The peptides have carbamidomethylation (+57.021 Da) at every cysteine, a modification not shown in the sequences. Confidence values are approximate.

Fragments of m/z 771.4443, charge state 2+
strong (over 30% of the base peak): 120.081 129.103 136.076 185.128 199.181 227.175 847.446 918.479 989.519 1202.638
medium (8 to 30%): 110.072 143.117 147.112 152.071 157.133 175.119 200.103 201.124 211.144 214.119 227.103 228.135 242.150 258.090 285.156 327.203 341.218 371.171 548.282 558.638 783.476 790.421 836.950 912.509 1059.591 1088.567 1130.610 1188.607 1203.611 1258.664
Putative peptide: LLINVAAGALCGITR (firm)
Calculated monoisotopic mass: 1540.8759 Da; Backbone bonds with an ion: 7 of 14; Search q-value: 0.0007; Source protein: 2-dehydropantoate 2-reductase (ANACAC_01740, B0MDU7); Residues the ladder does not order: N4-V5, A9-T14
Peaks accounted for: 989.519 (y10), 918.479 (y9), 227.175 (b2), 847.446 (y8), 1202.638 (y12), 199.181 (a2), 175.119 (y1), 327.203 (internal-INV), 790.421 (y7), 242.150 (internal-VAA), 341.218 (internal-LIN), 200.103 (internal-AAG), 285.156 (internal-NVA)

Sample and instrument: Species in the dataset: Anaerostipes caccae and Pseudoramibacter alactolyticus. Sample conditions: material: cells; time: mid-exponential phase. Protein digestion was performed with trypsin. For these measurements the instrument was Q Exactive and fragmentation was done by HCD.